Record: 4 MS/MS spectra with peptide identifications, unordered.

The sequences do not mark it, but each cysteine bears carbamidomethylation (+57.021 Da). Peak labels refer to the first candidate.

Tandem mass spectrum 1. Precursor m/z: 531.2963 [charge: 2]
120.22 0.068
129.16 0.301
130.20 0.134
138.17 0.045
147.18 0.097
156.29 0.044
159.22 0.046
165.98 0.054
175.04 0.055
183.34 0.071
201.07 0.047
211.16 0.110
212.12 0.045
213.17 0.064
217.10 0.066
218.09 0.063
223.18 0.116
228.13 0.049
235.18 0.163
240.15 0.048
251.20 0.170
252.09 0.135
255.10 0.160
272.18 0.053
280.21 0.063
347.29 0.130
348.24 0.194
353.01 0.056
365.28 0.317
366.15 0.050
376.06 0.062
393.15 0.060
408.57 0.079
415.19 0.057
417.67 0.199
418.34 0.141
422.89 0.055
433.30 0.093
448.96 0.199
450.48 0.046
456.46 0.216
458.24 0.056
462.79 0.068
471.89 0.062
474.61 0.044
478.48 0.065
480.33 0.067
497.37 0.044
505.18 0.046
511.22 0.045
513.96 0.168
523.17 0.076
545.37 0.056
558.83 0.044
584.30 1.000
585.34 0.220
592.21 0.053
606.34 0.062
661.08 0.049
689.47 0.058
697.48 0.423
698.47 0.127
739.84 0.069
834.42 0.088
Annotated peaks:
* 175.04 = y1 +R
* 272.18 = y2 +P
* 456.46 = y4 +PS
* 584.30 = y6 +GA
* 697.48 = y7 +L
* 834.42 = y8 +H
* 417.67 = y8^2
* 228.13 = b2 +IN
* 365.28 = b3 +H
* 478.48 = b4 +L
* 606.34 = b6 +GA
* 211.16 = b2-NH3
* 347.29 = b3-H2O
* 348.24 = b3-NH3
* 450.48 = a4
* 255.10 = y2-NH3 or y5-H2O^2
* 366.15 = b3 iso1
* 585.34 = y6 iso1
* 698.47 = y7 iso1
Best match: INHLGAPSPR [99%]

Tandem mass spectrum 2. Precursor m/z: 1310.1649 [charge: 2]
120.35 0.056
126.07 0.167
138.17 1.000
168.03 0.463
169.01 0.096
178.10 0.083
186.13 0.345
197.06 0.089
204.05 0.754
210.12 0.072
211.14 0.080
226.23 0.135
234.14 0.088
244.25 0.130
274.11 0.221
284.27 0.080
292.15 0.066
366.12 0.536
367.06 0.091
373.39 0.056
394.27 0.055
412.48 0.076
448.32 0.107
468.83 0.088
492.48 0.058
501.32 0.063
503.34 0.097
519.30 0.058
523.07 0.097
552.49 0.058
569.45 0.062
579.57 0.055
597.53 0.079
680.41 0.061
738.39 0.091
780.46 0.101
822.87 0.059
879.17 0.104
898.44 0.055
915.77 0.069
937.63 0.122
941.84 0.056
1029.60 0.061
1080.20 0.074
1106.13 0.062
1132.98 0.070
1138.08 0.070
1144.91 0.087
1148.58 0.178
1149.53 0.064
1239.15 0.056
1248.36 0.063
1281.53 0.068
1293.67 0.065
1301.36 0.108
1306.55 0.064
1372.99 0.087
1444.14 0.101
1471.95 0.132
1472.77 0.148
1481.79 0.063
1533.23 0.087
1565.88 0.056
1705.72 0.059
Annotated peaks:
* 234.14 = y2 +SK
* 448.32 = y4 +TL
* 680.41 = y6 +TM
* 1148.58 = y10
* 1481.79 = y13 +YAV
* 503.34 = b4
* 1471.95 = b12
* 1301.36 = p-H2O^2
* 1149.53 = y10 iso1
* 1472.77 = b12 iso1
Best match: RKAFCSFQIYAVPWQGTMTLSK [90%]

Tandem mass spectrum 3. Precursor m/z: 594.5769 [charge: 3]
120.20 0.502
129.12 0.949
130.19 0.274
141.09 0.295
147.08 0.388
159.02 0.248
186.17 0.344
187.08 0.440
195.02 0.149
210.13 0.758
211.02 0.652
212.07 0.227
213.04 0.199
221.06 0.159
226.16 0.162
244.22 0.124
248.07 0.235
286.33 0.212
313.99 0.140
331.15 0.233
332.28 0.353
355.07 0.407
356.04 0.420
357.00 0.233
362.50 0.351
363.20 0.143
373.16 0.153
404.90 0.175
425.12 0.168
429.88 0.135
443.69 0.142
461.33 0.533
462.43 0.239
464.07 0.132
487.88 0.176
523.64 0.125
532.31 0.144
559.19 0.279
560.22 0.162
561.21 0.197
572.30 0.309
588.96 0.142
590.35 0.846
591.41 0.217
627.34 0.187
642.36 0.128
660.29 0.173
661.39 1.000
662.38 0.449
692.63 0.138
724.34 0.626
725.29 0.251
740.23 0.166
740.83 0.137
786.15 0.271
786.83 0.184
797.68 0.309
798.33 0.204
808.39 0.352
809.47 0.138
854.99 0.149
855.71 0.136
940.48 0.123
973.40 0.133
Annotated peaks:
* 147.08 = y1 +K
* 332.28 = y3 +GQ
* 461.33 = y4 +E
* 661.39 = y6 +SL
* 798.33 = y7 +H
* 561.21 = b10^2
* 129.12 = y1-H2O
* 588.96 = p-H2O^3
* 662.38 = y6 iso1
Best match: CNM(+15.99)SSDGSEHSLEGQK [85%]; else anything else [15%]

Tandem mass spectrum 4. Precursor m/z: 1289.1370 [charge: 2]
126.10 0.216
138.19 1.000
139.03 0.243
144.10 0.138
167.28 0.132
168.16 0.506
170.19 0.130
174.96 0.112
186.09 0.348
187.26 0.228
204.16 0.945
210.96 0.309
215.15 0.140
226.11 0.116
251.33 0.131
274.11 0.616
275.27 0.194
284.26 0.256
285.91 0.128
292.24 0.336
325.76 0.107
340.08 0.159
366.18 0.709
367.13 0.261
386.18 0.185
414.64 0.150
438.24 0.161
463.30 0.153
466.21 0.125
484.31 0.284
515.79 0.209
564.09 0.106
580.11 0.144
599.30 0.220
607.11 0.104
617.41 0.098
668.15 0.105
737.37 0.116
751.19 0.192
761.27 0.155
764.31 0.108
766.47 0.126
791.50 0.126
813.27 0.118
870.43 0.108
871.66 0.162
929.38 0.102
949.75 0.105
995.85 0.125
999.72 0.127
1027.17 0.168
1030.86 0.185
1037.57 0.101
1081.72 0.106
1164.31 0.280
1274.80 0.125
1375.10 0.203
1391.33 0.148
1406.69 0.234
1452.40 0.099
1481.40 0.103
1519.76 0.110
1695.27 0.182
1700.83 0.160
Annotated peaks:
* 174.96 = y1 +R
* 274.11 = y2 +V
* 466.21 = b4
* 668.15 = b6 +DS
* 564.09 = b5-NH3
* 764.31 = b7-NH3
* 438.24 = a4
Best match: HNVDDSLLTTVGSLLEDETYTVR [90%]

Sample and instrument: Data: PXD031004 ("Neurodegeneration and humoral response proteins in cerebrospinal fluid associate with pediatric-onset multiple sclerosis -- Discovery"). The analysed material came from Homo sapiens. Proteolysis was carried out with trypsin. Data acquired on Orbitrap Fusion. Low-resolution MS/MS; allow 0.5 m/z on fragment masses.